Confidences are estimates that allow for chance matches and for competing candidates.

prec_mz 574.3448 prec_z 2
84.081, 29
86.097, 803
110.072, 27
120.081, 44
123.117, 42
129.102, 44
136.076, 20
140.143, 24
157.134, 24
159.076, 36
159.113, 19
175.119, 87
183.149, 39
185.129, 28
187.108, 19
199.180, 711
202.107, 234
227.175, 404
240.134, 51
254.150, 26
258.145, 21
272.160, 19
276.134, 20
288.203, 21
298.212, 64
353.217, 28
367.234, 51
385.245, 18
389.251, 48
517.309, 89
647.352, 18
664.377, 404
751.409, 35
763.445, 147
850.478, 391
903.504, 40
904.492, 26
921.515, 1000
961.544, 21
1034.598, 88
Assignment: LLASVFQTLR
ID confidence: 0.99
Molecular formula: C53H90N14O14
Theoretical neutral mass: 1146.6761 Da
Bond coverage: 9 of 9
Matched peaks:
mz,ion
86.097,imm(L/I)
120.081,imm(F)
157.134,int. LA-CO
159.076,int. AS
159.113,int. SV-CO
175.119,y1
185.129,int. LA
187.108,int. SV
199.180,a2
227.175,b2
240.134,int. ASV-H2O
254.150,int. LAS-H2O
258.145,int. ASV
272.160,int. LAS
276.134,int. FQ
288.203,y2
298.212,b3
367.234,b4-H2O
385.245,b4
389.251,y3
517.309,y4
647.352,y5-NH3
664.377,y5
763.445,y6
850.478,y7
903.504,y8-H2O
904.492,y8-NH3
921.515,y8
1034.598,y9

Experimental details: Enzyme: trypsin. Spectra were acquired by HCD fragmentation; the instrument was Q Exactive HF.